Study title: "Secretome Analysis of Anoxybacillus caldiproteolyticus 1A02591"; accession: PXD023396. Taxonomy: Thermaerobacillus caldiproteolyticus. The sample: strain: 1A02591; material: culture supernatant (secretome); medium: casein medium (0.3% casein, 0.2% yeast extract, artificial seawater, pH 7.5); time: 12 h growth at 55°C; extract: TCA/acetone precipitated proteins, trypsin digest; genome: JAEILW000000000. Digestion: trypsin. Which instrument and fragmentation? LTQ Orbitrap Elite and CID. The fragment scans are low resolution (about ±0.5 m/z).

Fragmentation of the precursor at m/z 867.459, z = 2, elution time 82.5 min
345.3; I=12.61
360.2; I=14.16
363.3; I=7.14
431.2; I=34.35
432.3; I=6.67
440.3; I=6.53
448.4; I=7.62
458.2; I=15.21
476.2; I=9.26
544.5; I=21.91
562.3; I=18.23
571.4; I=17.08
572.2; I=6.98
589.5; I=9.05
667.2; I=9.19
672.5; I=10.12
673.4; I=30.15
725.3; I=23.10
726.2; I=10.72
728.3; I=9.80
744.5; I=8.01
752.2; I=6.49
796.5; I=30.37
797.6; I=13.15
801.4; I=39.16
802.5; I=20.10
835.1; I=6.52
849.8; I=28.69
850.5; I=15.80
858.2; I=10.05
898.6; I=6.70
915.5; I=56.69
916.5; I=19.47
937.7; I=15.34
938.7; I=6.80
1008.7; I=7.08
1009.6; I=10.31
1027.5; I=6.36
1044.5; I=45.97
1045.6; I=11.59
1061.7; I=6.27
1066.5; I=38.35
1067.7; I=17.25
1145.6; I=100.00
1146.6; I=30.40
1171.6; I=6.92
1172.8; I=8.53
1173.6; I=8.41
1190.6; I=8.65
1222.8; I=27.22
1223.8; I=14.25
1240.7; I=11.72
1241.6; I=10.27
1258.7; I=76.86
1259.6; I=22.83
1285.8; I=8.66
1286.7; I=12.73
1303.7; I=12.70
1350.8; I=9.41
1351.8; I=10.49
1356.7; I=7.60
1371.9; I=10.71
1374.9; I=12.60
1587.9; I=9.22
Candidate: FNTILTENGAEIANVK (secure)
Formula: C76H124N20O26
Matched intensity: 56%
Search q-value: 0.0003
Taxon: Thermaerobacillus caldiproteolyticus
Measured neutral mass: 1732.903 Da
Residues whose order the peaks leave open: F1-T3, N14-K16
Explained peaks: 1145.6 (y11) | 1258.7 (y12) | 915.5 (y9) | 1044.5 (y10) | 801.4 (y8) | 431.2 (y4) | 1146.6 (y11 13C) | 673.4 (y6) | 1259.6 (y12 13C) | 916.5 (y9 13C) | 571.4 (b5-H2O) | 458.2 (b4-H2O or y9^2+) | 360.2 (y3) | 1286.7 (b12-NH3) | 1303.7 (b12) | 345.3 (b3-H2O) | 1240.7 (y12-H2O) | 1045.6 (y10 13C) | 672.5 (b6-H2O) | 476.2 (b4) | 1190.6 (b11) | 744.5 (y7) | 448.4 (a4) | 1356.7 (b13-H2O) | 363.3 (b3) | 432.3 (y4 13C) | 1027.5 (y10-NH3)